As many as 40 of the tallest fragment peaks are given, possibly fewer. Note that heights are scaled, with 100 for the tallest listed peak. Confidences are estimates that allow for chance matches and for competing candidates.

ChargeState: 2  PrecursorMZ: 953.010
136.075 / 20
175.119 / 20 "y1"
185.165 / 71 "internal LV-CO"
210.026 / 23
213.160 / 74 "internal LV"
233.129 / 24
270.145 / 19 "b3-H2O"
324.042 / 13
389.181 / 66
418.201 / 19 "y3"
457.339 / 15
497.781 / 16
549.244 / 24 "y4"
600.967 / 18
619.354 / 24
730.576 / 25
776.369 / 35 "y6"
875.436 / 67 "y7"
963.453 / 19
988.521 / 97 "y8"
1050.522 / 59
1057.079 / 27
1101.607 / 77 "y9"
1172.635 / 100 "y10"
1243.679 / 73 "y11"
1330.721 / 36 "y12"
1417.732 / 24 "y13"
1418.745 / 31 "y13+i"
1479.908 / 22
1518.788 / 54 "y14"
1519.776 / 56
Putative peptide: ISSVTSSAAILVQVMNER
Confidence: 99%
Intensity explained: 66%
Taxon: Caenorhabditis elegans
Order not shown by the fragments: I1-V4, Q13-V14, N16-E17

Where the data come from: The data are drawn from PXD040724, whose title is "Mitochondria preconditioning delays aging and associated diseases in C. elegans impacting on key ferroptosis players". The sample was prepared from Caenorhabditis elegans. Proteolytic enzyme: trypsin. Data were collected on Q Exactive.